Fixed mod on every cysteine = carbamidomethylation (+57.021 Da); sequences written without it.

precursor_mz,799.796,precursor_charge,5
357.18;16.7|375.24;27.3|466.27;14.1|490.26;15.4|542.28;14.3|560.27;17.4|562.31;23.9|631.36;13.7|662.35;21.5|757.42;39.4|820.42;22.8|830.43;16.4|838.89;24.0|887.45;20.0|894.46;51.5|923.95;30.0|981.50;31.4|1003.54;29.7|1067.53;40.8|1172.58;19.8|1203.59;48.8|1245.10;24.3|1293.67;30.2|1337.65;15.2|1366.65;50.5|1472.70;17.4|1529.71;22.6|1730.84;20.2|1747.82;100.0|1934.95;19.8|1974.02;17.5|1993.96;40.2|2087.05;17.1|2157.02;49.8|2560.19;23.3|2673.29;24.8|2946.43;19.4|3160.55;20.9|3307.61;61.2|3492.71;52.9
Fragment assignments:
m/z 375.24: y3
m/z 490.26: y4
m/z 662.35: b12++
m/z 757.42: y7
m/z 838.89: y14++
m/z 894.46: y8
m/z 923.95: y16++
m/z 1203.59: y11
m/z 1366.65: y12
m/z 1529.71: y13
m/z 1747.82: y15
m/z 1993.96: y17
m/z 2157.02: y18
m/z 2946.43: y25
m/z 3160.55: y27
m/z 3307.61: y28
Best match: TLTSVSVFVDHHLAPSFYFVAFYYHGDHPVAN(deam)SLR
Estimated probability: 90%
Alternative assignments: none in contention
Molecular formula: C189H264N46O51
Theoretical neutral mass: 3993.9479 Da
Share of listed intensity explained: 53%
Cleavages seen: 16 of 34

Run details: Sample from Homo sapiens. Digestion of the proteins employed trypsin. MS/MS acquired on maXis.